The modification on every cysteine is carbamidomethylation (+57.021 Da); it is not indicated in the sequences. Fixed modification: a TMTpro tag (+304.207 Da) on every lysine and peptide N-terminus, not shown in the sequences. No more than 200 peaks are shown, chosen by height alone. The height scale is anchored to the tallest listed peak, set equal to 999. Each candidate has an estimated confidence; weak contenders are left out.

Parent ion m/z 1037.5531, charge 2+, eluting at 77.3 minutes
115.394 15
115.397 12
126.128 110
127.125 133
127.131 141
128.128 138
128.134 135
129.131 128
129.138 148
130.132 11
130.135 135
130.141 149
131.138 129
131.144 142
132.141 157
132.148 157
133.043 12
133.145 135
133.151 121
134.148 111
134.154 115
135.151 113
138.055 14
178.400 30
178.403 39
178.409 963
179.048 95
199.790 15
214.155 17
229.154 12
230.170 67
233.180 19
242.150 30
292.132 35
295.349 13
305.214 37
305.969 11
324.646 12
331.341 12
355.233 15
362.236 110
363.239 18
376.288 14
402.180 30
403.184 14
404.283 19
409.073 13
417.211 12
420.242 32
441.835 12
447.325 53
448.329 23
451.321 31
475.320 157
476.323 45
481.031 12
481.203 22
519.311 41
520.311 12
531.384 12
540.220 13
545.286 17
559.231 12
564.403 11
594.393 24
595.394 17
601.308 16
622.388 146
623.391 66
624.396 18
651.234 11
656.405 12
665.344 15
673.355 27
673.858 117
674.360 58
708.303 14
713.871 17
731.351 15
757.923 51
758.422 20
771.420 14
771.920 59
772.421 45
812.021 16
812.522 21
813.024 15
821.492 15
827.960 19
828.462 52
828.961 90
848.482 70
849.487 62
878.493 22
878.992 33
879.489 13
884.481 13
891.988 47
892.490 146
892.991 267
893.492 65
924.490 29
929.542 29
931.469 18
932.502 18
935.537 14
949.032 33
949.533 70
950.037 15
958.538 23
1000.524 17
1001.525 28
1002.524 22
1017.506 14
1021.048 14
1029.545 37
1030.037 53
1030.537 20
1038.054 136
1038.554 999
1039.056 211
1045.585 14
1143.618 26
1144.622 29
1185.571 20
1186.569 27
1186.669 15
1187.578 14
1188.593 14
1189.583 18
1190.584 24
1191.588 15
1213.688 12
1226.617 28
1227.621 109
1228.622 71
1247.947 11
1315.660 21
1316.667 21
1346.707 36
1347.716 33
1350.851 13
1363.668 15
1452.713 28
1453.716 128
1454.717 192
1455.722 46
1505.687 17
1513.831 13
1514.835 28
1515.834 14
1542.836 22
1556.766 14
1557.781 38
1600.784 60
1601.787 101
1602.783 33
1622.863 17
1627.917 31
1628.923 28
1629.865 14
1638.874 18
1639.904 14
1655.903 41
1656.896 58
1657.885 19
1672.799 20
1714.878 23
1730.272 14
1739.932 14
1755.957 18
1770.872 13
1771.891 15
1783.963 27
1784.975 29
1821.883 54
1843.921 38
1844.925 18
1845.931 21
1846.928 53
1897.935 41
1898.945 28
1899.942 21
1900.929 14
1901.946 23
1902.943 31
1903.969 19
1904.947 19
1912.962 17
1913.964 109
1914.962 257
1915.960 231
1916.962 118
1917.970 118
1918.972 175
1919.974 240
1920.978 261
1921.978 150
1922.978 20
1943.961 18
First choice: GIFPEPERDPVIQIC
Confidence: high
Close rivals: -
Mods: only the fixed ones; Formula: C87[13C]7H149N21[15N]2O27S; Protein: DNA polymerase delta catalytic subunit (POLD1, P28340); Species: Homo sapiens
Identified fragments:
* 126.13 = reporter
* 127.13 = reporter
* 127.13 = reporter
* 128.13 = reporter
* 128.13 = reporter
* 129.13 = reporter
* 129.14 = reporter
* 130.13 = reporter
* 130.14 = reporter
* 130.14 = reporter
* 131.14 = reporter
* 131.14 = reporter
* 132.14 = reporter
* 132.15 = reporter
* 133.04 = imm. C(cam)
* 133.15 = reporter
* 133.15 = reporter
* 134.15 = reporter
* 134.15 = reporter
* 135.15 = reporter
* 179.05 = y1
* 292.13 = y2
* 305.21 = intact tag
* 362.24 = b1
* 363.24 = b1 isotope
* 402.18 = y3-H2O
* 403.18 = y3-H2O isotope
* 447.33 = a2
* 448.33 = a2 isotope
* 475.32 = b2
* 476.32 = b2 isotope
* 594.39 = a3
* 595.39 = a3 isotope
* 622.39 = b3
* 623.39 = b3 isotope
* 624.40 = b3 2nd isotope
* 673.36 = b9++
* 771.42 = b11++
* 827.96 = b12++
* 848.48 = b5
* 849.49 = b5 isotope
* 891.99 = b13++
* 1000.52 = y8
* 1226.62 = y10
* 1452.71 = y12

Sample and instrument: Origin (species): Homo sapiens. Sample details: strain: HCT116; material: cell lysate; extract: soluble fraction after 48-58 °C heat gradient; multiplexed treatments: water control, O-acetyl-ADP-ribose, ADP-ribose, nicotinamide, NAD, AMP (1 mM each). Enzymatic digestion was performed using trypsin. The peptide ions were fragmented by HCD; the mass spectrometer was Orbitrap Fusion Lumos.